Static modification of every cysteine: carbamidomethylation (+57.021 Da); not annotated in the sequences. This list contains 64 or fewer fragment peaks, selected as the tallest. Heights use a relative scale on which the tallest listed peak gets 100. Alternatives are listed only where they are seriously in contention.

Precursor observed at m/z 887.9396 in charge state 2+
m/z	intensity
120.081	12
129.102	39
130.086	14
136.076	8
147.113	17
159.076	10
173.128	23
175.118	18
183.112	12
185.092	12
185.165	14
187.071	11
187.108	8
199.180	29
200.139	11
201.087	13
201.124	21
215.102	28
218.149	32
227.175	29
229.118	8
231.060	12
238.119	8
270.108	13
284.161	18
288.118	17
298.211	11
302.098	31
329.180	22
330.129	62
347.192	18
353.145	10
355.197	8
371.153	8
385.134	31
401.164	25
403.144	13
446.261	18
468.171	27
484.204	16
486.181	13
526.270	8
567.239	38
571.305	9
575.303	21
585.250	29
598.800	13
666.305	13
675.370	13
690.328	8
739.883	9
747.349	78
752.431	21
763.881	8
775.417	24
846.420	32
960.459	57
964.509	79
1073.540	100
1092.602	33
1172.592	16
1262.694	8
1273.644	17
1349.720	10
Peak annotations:
mz,ion
147.113,y1 +K
218.149,y2 +A
347.192,y3 +E
446.261,y4 +V
575.303,y5 +E
690.328,y6 +D
747.349,y7 +G
846.420,y8 +V
960.459,y9 +N
1073.540,y10 +L
1273.644,y12 +TV
215.102,b2 +VD
330.129,b3 +D
401.164,b4 +A
129.102,y1-H2O
130.086,y1-NH3
200.139,y2-H2O
201.124,y2-NH3
329.180,y3-H2O
484.204,b5-H2O
585.250,b6-H2O
187.108,a2
159.076,DA-CO internal
187.071,DA internal
201.087,EA internal
229.118,EV internal
231.060,DD internal
270.108,DAT-H2O internal
288.118,DAT internal
302.098,DDA internal
403.144,DDAT internal
Best match: VDDATTVLNVGDEVEAK
Confidence in the match: near certain
Runners-up: none close
Theoretical neutral mass: 1773.8632 Da
Backbone bonds with an ion: 14 of 16
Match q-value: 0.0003
Measured neutral mass: 1773.865 Da
Stretches of unproven order: V1-D2, T6-V7

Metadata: Digestion was done with trypsin. Measured on Q Exactive. The peak lists were processed by MaxQuant, which moves fragments of known charge to their 1+ m/z.